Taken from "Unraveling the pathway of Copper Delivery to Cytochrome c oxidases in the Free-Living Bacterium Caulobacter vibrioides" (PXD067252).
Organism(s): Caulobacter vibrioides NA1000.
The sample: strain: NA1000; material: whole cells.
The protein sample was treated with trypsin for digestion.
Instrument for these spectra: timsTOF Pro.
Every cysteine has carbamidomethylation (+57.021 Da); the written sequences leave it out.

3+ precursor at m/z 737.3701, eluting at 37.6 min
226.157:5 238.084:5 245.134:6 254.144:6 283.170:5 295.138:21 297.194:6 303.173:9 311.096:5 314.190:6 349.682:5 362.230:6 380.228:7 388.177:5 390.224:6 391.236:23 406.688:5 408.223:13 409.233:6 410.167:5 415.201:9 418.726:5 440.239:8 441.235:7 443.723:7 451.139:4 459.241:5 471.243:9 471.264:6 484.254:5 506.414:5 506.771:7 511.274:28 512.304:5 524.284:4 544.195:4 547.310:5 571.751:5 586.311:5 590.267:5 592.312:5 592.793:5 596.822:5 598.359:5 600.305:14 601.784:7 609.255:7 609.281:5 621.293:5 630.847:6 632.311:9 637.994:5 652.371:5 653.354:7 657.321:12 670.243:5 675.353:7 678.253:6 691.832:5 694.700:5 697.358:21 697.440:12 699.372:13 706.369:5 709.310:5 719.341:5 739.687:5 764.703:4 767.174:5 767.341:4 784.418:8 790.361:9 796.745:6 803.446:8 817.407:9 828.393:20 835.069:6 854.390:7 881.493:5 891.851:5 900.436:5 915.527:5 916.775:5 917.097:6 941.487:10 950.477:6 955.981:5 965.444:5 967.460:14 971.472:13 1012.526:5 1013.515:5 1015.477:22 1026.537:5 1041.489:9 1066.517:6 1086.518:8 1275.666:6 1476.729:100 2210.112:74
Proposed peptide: EGLLKENIDGEALMWAHQR
Est. probability: 99%
Modifications: none
Theoretical neutral mass: 2209.0950 Da
Mass error: -2.9 ppm
Cleavages seen: 10 of 18
From protein: Cobaltochelatase subunit CobT (CCNA_00708, A0A0H3C7M1)
Position in protein: 502-520
Observed mass: 2209.088 Da
Order not fixed by the main ion series: E1-G2, L4-N7, I8-D9, G10-A12, Q18-R19
Ions assigned:
m/z 303.17: y2
m/z 440.24: y3
m/z 471.24: y7 2+
m/z 506.77: b9 2+
m/z 511.27: y4
m/z 652.37: b6-H2O
m/z 653.35: b6-NH3
m/z 675.35: y17 3+
m/z 697.36: y5
m/z 784.42: b7
m/z 828.39: y6
m/z 941.49: y7
m/z 955.98: y16 2+
m/z 1012.53: b9
m/z 2210.11: precursor